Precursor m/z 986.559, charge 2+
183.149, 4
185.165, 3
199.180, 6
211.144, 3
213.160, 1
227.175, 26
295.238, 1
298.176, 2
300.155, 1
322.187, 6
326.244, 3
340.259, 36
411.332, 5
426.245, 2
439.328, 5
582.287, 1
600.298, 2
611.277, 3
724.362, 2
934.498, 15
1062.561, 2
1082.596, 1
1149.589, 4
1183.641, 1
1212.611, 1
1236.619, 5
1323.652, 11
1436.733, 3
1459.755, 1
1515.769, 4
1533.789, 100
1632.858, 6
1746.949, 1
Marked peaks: 322.19 [y2 +FR], 611.28 [y5 +SSD], 724.36 [y6 +L], 934.50 [y8 +PL], 1062.56 [y9 +Q], 1149.59 [y10 +S], 1236.62 [y11 +S], 1323.65 [y12 +S], 1436.73 [y13 +I], 1533.79 [y14 +P], 1632.86 [y15 +V], 227.18 [b2 +LI], 340.26 [b3 +L], 439.33 [b4 +V], 1515.77 [y14-H2O], 199.18 [a2], 411.33 [a4], 183.15 [internal PI-CO], 185.17 [internal LV-CO], 211.14 [internal PI], 213.16 [internal LV], 298.18 [internal PIS], 326.24 [internal ILV], 600.30 [internal PISSSQ]
Sequence: LILVPISSSQPLLSSDFR (high)
Modifications: none | Chemical formula: C90H150N22O27 | Share of listed intensity explained: 95% | Cleavages seen: 12 of 17 | Measured neutral mass: 1971.103 Da | Stretches of unproven order: P11-L12, S14-D16, F17-R18

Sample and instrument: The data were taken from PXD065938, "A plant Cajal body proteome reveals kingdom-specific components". The sample was prepared from Nicotiana benthamiana. The sample: material: leaf nuclear fractions and isolated Cajal bodies; extract: fluorescence-activated sorted nuclei and particles, crosslink reversed; method: label-free, Orbitrap Exploris 480, top20 HCD; pooled peak list. Cleavage enzyme: trypsin. These are deconvoluted peaks, so an ion of higher charge, the precursor included, can appear at its 1+ m/z.